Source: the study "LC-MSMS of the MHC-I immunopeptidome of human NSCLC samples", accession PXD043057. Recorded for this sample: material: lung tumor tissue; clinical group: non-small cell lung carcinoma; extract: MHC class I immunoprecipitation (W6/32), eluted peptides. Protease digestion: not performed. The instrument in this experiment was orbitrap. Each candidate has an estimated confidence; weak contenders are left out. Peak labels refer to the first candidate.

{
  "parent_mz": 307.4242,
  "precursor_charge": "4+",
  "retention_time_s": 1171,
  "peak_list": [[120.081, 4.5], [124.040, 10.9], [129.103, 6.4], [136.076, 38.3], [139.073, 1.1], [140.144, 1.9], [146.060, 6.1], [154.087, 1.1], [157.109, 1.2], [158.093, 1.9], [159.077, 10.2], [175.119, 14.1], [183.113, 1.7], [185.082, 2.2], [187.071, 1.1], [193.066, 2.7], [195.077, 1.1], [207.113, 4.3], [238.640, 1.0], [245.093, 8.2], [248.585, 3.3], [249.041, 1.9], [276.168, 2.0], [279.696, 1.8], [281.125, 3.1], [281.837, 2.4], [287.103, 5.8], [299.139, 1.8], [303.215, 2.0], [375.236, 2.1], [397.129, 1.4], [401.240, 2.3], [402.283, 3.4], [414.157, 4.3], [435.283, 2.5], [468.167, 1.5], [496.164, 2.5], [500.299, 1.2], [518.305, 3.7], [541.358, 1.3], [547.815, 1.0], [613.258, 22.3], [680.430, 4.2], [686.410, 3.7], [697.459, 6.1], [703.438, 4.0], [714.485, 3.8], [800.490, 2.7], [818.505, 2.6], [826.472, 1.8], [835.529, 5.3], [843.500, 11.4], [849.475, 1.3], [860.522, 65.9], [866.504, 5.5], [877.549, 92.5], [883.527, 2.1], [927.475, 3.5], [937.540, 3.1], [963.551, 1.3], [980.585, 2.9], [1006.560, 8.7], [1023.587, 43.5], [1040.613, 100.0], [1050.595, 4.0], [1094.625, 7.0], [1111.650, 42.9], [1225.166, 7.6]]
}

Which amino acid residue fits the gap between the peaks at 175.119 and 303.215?
The match is lysine (K): gap 128.096, residue mass 128.095.

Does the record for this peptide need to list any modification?
None.

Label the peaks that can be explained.
mz,ion
175.12,y(1)
303.22,y(2)
402.28,y(3)
279.70,y(4)(2+)
714.49,y(5)
877.55,y(6)
1040.61,y(7)
1111.65,y(8)
187.07,b(2)
157.11,y(1)-18
158.09,y(1)-17
541.36,y(4)-17
697.46,y(5)-17
860.52,y(6)-17
1023.59,y(7)-17
1094.63,y(8)-17
547.82,y(8)-17(2+)
159.08,a(2)
136.08,imm. Y

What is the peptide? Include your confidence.
DAYYRRVKR, probability 0.99

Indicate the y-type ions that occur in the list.
y1, y2, y3, y4, y5, y6, y7 and y8.

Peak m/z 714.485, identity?
m/z 714.485 is due to y(5), that is, the last 5 residues (RRVKR), charge 1+.

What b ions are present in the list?
b2.